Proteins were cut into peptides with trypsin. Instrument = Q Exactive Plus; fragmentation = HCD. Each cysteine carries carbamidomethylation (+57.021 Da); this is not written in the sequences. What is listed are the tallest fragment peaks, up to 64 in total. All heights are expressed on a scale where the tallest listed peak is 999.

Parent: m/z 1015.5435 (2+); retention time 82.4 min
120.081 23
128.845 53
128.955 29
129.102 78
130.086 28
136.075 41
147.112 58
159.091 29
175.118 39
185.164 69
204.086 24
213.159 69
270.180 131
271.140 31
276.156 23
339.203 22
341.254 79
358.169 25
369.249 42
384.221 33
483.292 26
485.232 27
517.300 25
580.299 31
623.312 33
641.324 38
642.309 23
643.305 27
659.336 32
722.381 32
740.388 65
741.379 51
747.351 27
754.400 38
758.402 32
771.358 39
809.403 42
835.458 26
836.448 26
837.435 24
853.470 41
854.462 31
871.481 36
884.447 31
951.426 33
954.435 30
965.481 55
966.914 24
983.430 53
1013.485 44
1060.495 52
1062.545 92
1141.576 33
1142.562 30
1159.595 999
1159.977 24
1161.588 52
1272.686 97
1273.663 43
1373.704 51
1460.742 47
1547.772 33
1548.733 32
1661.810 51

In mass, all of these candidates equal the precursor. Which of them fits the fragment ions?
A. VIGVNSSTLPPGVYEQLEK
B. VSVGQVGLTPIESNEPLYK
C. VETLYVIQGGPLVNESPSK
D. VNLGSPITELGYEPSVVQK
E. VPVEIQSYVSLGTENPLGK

Answer: A
The counts of b and y ions that match are 19 for A, 2 for B, 1 for C, 3 for D and 4 for E.

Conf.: almost certain, 99%
Assigned peaks:
  147.112 y1
  276.156 y2
  517.300 y4
  809.403 y6
  965.481 y8
  1062.545 y9
  1159.595 y10
  580.299 y10(2+)
  1272.686 y11
  1373.704 y12
  1460.742 y13
  1547.772 y14
  1661.810 y15
  213.159 b2
  270.180 b3
  369.249 b4
  483.292 b5
  758.402 b8
  871.481 b9
  129.102 y1-H2O
  130.086 y1-NH3
  1141.576 y10-H2O
  1142.562 y10-NH3
  722.381 y13-NH3(2+)
  740.388 b8-H2O
  741.379 b8-NH3
  853.470 b9-H2O
  854.462 b9-NH3
  185.164 a2
  341.254 a4
  271.140 int GVN
  358.169 int GVNS
  384.221 int IGVN
  643.305 int PPGVYE
  136.075 imm. Y